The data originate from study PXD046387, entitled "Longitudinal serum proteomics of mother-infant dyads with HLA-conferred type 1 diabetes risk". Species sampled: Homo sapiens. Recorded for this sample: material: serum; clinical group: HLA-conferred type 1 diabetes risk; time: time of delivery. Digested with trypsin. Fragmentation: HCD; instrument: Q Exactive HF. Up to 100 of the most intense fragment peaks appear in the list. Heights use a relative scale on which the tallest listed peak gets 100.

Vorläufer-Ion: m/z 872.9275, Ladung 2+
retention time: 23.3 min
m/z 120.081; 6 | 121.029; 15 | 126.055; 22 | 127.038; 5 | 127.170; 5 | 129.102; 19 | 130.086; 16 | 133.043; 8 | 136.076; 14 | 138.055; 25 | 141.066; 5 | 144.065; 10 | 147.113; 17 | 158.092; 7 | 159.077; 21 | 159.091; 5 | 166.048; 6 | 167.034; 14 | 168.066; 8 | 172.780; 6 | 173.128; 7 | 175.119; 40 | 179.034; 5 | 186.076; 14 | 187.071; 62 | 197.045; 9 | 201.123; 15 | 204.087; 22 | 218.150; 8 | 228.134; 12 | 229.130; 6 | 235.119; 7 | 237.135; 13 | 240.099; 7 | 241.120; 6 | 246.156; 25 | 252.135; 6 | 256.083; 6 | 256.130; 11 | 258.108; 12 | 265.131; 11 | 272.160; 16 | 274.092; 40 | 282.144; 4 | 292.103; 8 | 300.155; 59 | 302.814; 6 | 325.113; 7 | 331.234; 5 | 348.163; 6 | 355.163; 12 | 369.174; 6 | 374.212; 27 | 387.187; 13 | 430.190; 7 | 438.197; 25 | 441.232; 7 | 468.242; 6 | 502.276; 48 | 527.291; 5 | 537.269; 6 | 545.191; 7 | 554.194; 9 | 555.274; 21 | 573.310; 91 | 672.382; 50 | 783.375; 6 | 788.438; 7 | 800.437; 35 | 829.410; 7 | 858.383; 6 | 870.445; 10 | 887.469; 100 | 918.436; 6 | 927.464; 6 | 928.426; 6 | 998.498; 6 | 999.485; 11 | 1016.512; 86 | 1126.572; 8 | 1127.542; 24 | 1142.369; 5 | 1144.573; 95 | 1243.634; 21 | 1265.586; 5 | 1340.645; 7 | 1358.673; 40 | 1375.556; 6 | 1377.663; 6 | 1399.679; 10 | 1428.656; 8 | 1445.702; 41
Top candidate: DALSS[Formyl]VQESQVAQQAR
Conf.: very likely
Calculated mass: 1743.8388 Da
Precursor error: +1.0 ppm
Bond coverage: 14 of 15
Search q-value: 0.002
Measured neutral mass: 1743.840 Da
Fragment assignments: y1-NH3 158.092 | a2 159.077 | internal LS-CO 173.128 | y1 175.119 | b2 187.071 | internal LS 201.123 | internal VQ 228.134 | y2-NH3 229.130 | internal QE-H2O 240.099 | y2 246.156 | internal QE 258.108 | a3 272.160 | b3-H2O 282.144 | b3 300.155 | b4-H2O 369.174 | y3 374.212 | b4 387.187 | y4 502.276 | y5 573.310 | y6 672.382 | y7 800.437 | b8 858.383 | y8-NH3 870.445 | y8 887.469 | y9-H2O 998.498 | y9-NH3 999.485 | y9 1016.512 | y10-NH3 1127.542 | y10 1144.573 | y11 1243.634 | y12-H2O 1340.645 | y12 1358.673 | y13 1445.702